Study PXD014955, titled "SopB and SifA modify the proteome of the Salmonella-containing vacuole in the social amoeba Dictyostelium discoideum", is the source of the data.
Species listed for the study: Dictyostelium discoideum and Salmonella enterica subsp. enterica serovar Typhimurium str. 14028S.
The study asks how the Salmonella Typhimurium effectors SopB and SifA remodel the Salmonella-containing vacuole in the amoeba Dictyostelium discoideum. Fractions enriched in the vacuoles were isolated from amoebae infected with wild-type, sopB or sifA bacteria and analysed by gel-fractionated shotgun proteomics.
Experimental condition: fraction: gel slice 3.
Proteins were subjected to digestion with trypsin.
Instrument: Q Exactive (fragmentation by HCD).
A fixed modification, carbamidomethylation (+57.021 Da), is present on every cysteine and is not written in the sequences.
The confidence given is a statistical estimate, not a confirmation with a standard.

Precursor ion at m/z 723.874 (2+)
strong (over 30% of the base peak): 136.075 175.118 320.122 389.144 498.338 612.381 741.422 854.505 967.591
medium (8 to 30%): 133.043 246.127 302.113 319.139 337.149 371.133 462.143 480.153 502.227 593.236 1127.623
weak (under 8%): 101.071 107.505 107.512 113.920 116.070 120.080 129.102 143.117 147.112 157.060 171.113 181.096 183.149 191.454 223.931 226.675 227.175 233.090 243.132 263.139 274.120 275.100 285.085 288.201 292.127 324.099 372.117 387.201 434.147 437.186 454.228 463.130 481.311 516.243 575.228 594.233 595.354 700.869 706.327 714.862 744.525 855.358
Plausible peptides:
  [Formyl]-QYCIIENPIIR: 80%
Ions assigned: 175.12: y1 | 288.20: y2 | 498.34: y4 | 612.38: y5 | 741.42: y6 | 854.51: y7 | 967.59: y8 | 1127.62: y9 | 157.06: b1 | 320.12: b2 | 480.15: b3 | 593.24: b4 | 706.33: b5 | 481.31: y4-NH3 | 595.35: y5-NH3 | 302.11: b2-H2O | 462.14: b3-H2O | 463.13: b3-NH3 | 575.23: b4-H2O | 292.13: a2 | 714.86: precursor-H2O++ | 227.18: internal II | 243.13: internal IE | 246.13: internal CI-CO | 274.12: internal CI | 324.10: internal YC | 387.20: internal CII | 437.19: internal YCI | 454.23: internal IENP | 516.24: internal CIIE | 101.07: imm. Q | 133.04: imm. C(cam) | 136.08: imm. Y